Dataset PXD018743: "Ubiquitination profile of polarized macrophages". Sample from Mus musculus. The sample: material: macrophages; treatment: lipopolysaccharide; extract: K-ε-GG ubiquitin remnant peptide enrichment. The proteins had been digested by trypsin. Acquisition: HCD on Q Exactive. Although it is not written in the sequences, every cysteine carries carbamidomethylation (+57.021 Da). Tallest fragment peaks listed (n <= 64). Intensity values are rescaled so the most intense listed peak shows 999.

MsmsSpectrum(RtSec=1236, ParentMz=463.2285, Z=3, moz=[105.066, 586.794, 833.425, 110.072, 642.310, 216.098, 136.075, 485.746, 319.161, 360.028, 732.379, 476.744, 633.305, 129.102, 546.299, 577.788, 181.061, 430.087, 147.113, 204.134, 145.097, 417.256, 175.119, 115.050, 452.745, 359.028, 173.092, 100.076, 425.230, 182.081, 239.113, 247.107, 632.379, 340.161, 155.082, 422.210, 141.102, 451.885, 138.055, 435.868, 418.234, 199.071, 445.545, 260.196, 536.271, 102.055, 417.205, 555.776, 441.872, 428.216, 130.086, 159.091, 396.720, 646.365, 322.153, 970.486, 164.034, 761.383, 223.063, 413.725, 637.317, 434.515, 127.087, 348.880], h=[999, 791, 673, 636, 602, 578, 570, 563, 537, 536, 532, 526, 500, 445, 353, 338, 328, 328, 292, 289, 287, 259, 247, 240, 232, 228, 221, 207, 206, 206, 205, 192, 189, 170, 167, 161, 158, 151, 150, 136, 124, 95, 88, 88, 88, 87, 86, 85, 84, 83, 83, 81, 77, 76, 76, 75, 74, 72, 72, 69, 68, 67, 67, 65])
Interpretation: SQTTHTWEK(gg)R - very strong, 99%
Precursor mass error: -0.3 ppm | Matched intensity: 41% | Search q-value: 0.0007 | Precursor neutral mass: 1386.664 Da
Marked peaks: 586.79 y8^2+ | 833.43 y5 | 110.07 Imm-H | 642.31 y9-NH3^2+ | 216.10 b2 | 485.75 y6^2+ | 732.38 y4 | 476.74 y6-H2O^2+ | 546.30 y3 | 577.79 y8-H2O^2+ | 417.26 y2 | 175.12 y1 | 340.16 int TTH | 199.07 b2-NH3 | 536.27 y7^2+ | 102.06 Imm-E | 159.09 Imm-W | 322.15 int TTH-H2O | 970.49 y6